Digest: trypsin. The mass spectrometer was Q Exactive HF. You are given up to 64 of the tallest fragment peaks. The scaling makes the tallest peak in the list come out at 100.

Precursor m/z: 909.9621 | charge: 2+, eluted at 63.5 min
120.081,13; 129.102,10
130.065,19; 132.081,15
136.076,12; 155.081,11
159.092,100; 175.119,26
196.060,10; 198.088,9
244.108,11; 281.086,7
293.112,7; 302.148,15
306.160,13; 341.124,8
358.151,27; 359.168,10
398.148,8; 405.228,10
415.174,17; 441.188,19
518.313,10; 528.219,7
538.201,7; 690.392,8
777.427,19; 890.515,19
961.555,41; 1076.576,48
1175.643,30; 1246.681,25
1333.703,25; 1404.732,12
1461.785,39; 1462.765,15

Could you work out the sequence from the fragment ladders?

The neutral mass is 1817.910 Da for the 2+ precursor at m/z 909.9621.

Beginning at water plus a proton (19.018), read the y ions from the C-terminus:
y1 175.119: +156.101 = R
y2 306.160: +131.041 = M
y3 405.228: +99.068 = V
y4 518.313: +113.085 = L/I
y6 690.392: +172.079 = a gap consistent with A + T
y7 777.427: +87.035 = S
y8 890.515: +113.088 = L/I
y9 961.555: +71.040 = A
y10 1076.576: +115.021 = D
y11 1175.643: +99.067 = V
y12 1246.681: +71.038 = A
y13 1333.703: +87.022 = S
Subtract the last y ion from the whole peptide (MH+): 485.21 = a gap (residues unknown)

b fragments, read from the N-terminus, starting with one proton (1.007):
b 358.151: +357.144 = a gap (residues unknown)
b 415.174: +57.023 = G

Joining the ladders at b 415.174 and y 1333.703: 71.05 = A

Sequence with mass gaps: [357.144 Da]GASAVDALS[172.079 Da]LVMR. Each L may be isoleucine.

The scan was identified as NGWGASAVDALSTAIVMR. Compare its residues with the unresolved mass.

Gap 357.144 -> NGW (357.144)
Gap 172.079 -> TA (172.085)
Total: 1817.909 Da calculated, 1817.910 Da from the precursor.

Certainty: 0.95
Other candidates: NGWGASAVDALSTAVIMR [0.05]
Peak labels for the leading candidate:
mz,ion
175.119,y(1)+ +R
306.160,y(2)+ +M
405.228,y(3)+ +V
518.313,y(4)+ +I
690.392,y(6)+ +TA
777.427,y(7)+ +S
890.515,y(8)+ +L
961.555,y(9)+ +A
1076.576,y(10)+ +D
1175.643,y(11)+ +V
1246.681,y(12)+ +A
1333.703,y(13)+ +S
1461.785,y(15)+ +GA
358.151,b(3)+ +NGW
415.174,b(4)+ +G
341.124,b(3)-NH3+
398.148,b(4)-NH3+
244.108,int GW
159.092,imm(W)